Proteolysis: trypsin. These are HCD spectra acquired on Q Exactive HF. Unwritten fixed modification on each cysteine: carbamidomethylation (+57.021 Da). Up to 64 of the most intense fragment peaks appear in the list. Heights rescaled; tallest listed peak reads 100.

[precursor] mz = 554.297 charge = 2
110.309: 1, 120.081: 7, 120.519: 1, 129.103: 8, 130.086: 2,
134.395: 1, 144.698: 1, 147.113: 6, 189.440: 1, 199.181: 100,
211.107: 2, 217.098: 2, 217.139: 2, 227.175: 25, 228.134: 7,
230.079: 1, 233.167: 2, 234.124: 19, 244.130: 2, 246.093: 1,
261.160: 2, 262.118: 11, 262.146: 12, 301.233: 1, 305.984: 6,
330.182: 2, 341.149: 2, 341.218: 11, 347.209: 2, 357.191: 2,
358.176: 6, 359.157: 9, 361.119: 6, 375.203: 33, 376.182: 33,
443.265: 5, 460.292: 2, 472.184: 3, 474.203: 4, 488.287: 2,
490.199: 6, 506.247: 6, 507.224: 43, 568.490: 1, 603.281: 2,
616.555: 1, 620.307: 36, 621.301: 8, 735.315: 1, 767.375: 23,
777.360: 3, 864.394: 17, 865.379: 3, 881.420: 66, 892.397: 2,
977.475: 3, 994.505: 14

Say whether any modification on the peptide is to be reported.
No.

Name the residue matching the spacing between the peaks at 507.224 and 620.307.
The spacing of 113.083 matches leucine or isoleucine (L/I), whose residue mass is 113.084.

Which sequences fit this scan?
LLNFLMNDK (confidence 99%)

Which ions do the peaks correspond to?
a(2)	199.18
y(7)	881.42
y(4)	507.22
y(5)	620.31
int LNF	375.20
y(3)	376.18
b(2)	227.18
y(6)	767.38
int NF-CO	234.12
y(7)-NH3	864.39
y(8)	994.51
b(3)	341.22
int NF	262.12
y(3)-NH3	359.16
y(1)-H2O	129.10
immonium F	120.08
int LN	228.13
int MND	361.12
y(3)-H2O	358.18
y(4)-NH3	490.20
y(1)	147.11
int NFLM	506.25
int LMND	474.20
y(8)-NH3	977.48
int FL	261.16
y(1)-NH3	130.09
y(2)-H2O	244.13
int FL-CO	233.17
b(4)	488.29
a(4)	460.29
y(5)-NH3	603.28
int ND	230.08